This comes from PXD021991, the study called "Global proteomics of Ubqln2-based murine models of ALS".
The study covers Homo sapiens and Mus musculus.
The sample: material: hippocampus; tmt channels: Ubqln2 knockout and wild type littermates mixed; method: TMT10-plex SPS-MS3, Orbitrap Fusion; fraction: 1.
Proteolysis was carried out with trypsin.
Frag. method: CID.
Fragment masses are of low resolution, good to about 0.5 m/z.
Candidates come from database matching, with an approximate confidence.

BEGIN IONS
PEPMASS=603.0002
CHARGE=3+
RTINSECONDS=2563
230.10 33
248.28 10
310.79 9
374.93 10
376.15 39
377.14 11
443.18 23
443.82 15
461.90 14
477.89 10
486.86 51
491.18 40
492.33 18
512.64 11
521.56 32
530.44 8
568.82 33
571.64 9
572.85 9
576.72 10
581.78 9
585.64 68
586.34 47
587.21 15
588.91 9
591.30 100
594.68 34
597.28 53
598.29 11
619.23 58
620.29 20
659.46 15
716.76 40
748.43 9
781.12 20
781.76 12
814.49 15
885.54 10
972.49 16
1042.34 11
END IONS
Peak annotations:
mz,ion
376.15,y1
491.18,y2
619.23,y3
748.43,y4
461.90,y6^2+
814.49,b5
885.54,b6
443.18,b6^2+
972.49,b7
486.86,b7^2+
530.44,b8^2+
594.68,b9^2+
716.76,b11^2+
477.89,b7-H2O^2+
585.64,b9-H2O^2+
597.28,parent-H2O^3+
377.14,y1 isotope
492.33,y2 isotope
620.29,y3 isotope
Leading candidate: [+229.1629]-TLELQASSEQDK[+229.1629] (99%)
Formula: C71[13C]8H133N17[15N]2O28 | Calculated mass: 1805.9777 Da | Error: +0.6 ppm | Explained intensity: 55% | Bonds covered: 7 of 11 | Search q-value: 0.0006 | Order not fixed by the main ion series: T1-Q5